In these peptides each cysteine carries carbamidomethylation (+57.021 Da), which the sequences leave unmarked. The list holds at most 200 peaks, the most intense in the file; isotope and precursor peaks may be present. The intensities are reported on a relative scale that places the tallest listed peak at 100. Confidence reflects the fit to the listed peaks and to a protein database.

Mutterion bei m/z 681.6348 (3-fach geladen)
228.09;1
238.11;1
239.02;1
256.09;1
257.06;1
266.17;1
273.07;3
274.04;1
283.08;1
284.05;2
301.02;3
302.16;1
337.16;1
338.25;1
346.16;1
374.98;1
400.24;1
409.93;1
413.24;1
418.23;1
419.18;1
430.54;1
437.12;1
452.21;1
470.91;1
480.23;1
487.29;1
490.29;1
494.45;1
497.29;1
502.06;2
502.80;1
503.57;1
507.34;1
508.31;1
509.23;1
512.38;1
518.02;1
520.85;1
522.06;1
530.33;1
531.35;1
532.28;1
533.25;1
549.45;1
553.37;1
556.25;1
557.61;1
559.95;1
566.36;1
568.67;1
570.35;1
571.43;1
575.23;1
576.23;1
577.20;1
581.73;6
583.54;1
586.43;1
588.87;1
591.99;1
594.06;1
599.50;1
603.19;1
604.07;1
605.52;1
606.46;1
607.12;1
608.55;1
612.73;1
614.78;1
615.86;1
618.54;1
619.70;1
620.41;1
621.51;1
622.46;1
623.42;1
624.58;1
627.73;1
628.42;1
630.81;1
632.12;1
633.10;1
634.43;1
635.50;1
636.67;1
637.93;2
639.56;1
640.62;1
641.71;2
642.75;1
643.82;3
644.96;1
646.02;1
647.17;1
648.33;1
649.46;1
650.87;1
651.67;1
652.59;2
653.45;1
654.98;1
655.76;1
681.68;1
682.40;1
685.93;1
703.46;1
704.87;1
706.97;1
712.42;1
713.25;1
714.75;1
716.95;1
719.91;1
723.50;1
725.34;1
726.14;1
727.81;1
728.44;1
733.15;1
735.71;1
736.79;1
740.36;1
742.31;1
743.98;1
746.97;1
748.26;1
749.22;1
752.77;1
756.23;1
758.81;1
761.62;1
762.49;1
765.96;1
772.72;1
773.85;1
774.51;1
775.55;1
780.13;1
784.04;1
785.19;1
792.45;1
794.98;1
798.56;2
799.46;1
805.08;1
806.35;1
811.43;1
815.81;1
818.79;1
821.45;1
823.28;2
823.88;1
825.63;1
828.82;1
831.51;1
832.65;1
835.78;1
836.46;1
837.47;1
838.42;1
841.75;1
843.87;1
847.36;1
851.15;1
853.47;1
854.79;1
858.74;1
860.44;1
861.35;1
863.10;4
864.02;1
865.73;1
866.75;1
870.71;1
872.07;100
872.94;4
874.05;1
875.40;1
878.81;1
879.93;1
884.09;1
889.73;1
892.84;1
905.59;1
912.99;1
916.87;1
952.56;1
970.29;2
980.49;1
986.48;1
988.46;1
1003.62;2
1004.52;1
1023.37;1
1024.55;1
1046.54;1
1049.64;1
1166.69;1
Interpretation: NWPVNEHYPTGNTDNER - high, 90%
Theoretical neutral mass: 2041.8878 Da
Precursor mass error: -2.6 ppm
Bond coverage: 2 of 16
Specificity: one end was not made by the enzyme
Labelled peaks:
1003.62,y9
502.06,y9^2
872.07,y15^2
581.73,y15^3
301.02,b2
863.10,y15-H2O^2
273.07,a2
1004.52,y9 M+1

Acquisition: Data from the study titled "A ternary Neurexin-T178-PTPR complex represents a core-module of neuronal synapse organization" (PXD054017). Organisms in this study: Mus musculus and Rattus norvegicus. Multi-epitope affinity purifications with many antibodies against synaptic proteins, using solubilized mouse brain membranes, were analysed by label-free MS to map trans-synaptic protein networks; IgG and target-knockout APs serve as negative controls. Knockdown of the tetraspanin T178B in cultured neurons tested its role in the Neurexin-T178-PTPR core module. Sample conditions: material: brain membrane fraction; treatment: affinity purification with anti-NRX3; method: Orbitrap Elite, CID top10. Enzyme used for proteolysis: trypsin. The data were collected using CID fragmentation. Fragment masses are of low resolution, good to about 0.5 m/z.